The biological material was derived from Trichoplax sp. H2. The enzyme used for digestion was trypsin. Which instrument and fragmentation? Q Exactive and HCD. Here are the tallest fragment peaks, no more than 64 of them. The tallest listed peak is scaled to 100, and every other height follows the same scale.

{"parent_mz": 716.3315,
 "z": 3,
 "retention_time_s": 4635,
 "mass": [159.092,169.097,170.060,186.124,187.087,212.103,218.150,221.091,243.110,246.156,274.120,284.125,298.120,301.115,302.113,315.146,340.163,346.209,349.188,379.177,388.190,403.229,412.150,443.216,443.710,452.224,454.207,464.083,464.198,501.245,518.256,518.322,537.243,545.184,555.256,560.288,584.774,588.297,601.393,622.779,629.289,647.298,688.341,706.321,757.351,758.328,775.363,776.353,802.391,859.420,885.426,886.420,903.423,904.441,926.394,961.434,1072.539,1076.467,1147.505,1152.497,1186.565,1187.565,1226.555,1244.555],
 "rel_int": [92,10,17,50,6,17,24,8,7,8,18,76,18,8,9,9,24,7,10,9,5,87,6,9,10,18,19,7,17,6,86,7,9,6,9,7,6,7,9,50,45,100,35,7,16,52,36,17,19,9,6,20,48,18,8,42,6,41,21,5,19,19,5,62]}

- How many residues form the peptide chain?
  19 residues.

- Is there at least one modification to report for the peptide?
  Yes. Modification list: deamidation on N15.

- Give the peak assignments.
  159.092 (immonium W), 169.097 (internal PA), 186.124 (internal GK), 212.103 (internal PN), 218.150 (y(2)), 221.091 (b(2)), 243.110 (internal NQ), 274.120 (internal DW-CO), 284.125 (internal PAD), 301.115 (internal N(deam)GQ), 302.113 (internal DW), 315.146 (y(6)-H2O^2), 340.163 (internal PNQ), 346.209 (y(3)), 349.188 (b(3)), 379.177 (y(7)-H2O^2), 388.190 (y(7)^2), 403.229 (y(4)), 443.216 (b(8)-H2O^2), 443.710 (b(8)-NH3^2), 452.224 (b(8)^2), 454.207 (internal PNQN), 518.256 (y(5)), 555.256 (internal PNQNT), 560.288 (b(5)), 584.774 (b(11)-H2O^2), 622.779 (y(11)^2), 629.289 (y(6)-H2O), 647.298 (y(6)), 688.341 (b(6)), 757.351 (y(7)-H2O), 758.328 (y(7)-NH3), 775.363 (y(7)), 802.391 (b(7)), 885.426 (b(8)-H2O), 886.420 (b(8)-NH3), 903.423 (b(8)), 961.434 (y(8)), 1076.467 (y(9)), 1147.505 (y(10)), 1186.565 (b(11)), 1187.565 (b(11) iso1), 1226.555 (y(11)-H2O), 1244.555 (y(11))

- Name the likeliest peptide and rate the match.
  YGKPNQNTPADWQEN(deam)GQAK - 99%

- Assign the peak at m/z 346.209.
  m/z 346.209 is identified as y(3), representing the last 3 residues (QAK), charge 1+.

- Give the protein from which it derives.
  Uncharacterized protein (TRIADDRAFT_19124, B3RLQ9, Trichoplax adhaerens), residues 373 to 391.

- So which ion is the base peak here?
  m/z 647.298 is identified as y(6), representing the last 6 residues (ENGQAK), charge 1+.